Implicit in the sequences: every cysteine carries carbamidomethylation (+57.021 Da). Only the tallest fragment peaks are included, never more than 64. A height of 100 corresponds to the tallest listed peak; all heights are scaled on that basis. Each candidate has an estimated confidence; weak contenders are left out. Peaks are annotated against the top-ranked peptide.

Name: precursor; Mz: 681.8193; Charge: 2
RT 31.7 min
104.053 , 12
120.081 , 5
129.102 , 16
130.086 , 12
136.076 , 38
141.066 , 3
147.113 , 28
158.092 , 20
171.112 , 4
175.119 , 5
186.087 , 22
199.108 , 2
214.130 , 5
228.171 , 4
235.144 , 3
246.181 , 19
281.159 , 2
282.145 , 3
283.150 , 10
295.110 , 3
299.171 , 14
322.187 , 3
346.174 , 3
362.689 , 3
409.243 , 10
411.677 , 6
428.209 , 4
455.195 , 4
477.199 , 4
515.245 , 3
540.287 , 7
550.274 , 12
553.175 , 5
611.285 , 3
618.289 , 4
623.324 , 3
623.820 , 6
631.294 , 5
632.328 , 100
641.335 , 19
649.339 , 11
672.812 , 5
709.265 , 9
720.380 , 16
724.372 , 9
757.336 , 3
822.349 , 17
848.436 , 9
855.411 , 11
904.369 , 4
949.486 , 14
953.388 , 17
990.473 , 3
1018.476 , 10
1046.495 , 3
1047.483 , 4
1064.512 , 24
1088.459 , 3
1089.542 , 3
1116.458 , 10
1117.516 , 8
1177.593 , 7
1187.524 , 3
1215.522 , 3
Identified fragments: {"y1": 147.113, "y7": 757.336, "y8": 904.369, "y11^2+": 631.294, "b2": 199.108, "b3": 346.174, "y1-H2O": 129.102, "y1-NH3": 130.086, "a2": 171.112, "parent-H2O^2+": 672.812, "Imm-M": 104.053, "Imm-F": 120.081, "Imm-Y": 136.076}
Top candidate: TPFLM[+15.9949]SGTDYSK
Probability: 0.99
Elemental formula: C60H91N13O21S
Share of listed intensity explained: 22%
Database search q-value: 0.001
Protein: acetyl-CoA C-acyltransferase (PSYICH_LOCUS14316, A0A9P0DD85)
Location: 57-68
Taxon: Psylliodes chrysocephalus
Probably mixed in: NALDTQAVNNFR/2 at m/z 681.84, with y1 175.119, b2 186.087, b3 299.171, y2 322.187, b5 515.245, y4 550.274, y5 649.339, y6 720.380, y7 848.436, y8 949.486, y9 1064.512, y10 1177.593

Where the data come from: The sample derives from Psylliodes chrysocephalus. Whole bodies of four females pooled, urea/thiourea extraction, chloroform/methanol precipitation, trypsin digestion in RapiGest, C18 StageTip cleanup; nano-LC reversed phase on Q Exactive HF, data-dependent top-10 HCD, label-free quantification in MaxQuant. Recorded for this sample: material: whole body, adult females (pool of 4). Proteolysis: trypsin. Peptide fragmentation: HCD.